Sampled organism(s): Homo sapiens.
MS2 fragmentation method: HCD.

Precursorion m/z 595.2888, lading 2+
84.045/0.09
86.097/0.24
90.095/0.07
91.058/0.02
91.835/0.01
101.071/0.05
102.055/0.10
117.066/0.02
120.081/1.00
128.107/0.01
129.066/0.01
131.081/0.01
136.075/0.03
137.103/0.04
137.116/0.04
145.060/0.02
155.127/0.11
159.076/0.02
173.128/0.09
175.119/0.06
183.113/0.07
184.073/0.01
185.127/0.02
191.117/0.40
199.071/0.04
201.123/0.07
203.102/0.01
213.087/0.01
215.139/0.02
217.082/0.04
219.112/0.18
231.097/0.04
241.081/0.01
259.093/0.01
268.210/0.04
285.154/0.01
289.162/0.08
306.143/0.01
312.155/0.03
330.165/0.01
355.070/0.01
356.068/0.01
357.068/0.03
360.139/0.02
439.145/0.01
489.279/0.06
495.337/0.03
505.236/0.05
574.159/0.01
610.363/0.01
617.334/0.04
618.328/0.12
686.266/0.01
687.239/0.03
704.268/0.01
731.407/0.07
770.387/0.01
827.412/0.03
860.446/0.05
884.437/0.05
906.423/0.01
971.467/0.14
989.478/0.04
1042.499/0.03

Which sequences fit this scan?
FASHEQ[+0.9840]VTNR
Conf.: highly likely
Could also be: nothing close

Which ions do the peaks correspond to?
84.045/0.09 [immonium E-H2O]
86.097/0.24 [n/a]
90.095/0.07 [n/a]
91.058/0.02 [n/a]
91.835/0.01 [n/a]
101.071/0.05 [n/a]
102.055/0.10 [immonium E]
117.066/0.02 [n/a]
120.081/1.00 [immonium F]
128.107/0.01 [n/a]
129.066/0.01 [n/a]
131.081/0.01 [int AS-CO]
136.075/0.03 [n/a]
137.103/0.04 [n/a]
137.116/0.04 [n/a]
145.060/0.02 [n/a]
155.127/0.11 [n/a]
159.076/0.02 [int AS]
173.128/0.09 [int VT-CO]
175.119/0.06 [y1]
183.113/0.07 [int VT-H2O]
184.073/0.01 [n/a]
185.127/0.02 [n/a]
191.117/0.40 [a2]
199.071/0.04 [n/a]
201.123/0.07 [int VT]
203.102/0.01 [n/a]
213.087/0.01 [n/a]
215.139/0.02 [n/a]
217.082/0.04 [n/a]
219.112/0.18 [b2]
231.097/0.04 [int EQ[+0.9840]-CO]
241.081/0.01 [int EQ[+0.9840]-H2O]
259.093/0.01 [int EQ[+0.9840]]
268.210/0.04 [n/a]
285.154/0.01 [n/a]
289.162/0.08 [y2]
306.143/0.01 [b3]
312.155/0.03 [int Q[+0.9840]VT-H2O]
330.165/0.01 [int Q[+0.9840]VT]
355.070/0.01 [n/a]
356.068/0.01 [n/a]
357.068/0.03 [n/a]
360.139/0.02 [n/a]
439.145/0.01 [n/a]
489.279/0.06 [y4]
495.337/0.03 [n/a]
505.236/0.05 [n/a]
574.159/0.01 [n/a]
610.363/0.01 [n/a]
617.334/0.04 [n/a]
618.328/0.12 [y5]
686.266/0.01 [n/a]
687.239/0.03 [n/a]
704.268/0.01 [n/a]
731.407/0.07 [n/a]
770.387/0.01 [n/a]
827.412/0.03 [n/a]
860.446/0.05 [n/a]
884.437/0.05 [y7]
906.423/0.01 [n/a]
971.467/0.14 [y8]
989.478/0.04 [n/a]
1042.499/0.03 [y9]

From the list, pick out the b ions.
b2 and b3.

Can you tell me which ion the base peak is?
Peak m/z 120.081 -> immonium F: the immonium ion of phenylalanine.

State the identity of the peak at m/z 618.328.
The ion observed at m/z 618.328 is y5. It represents the last 5 residues (QVTNR), charge 1+.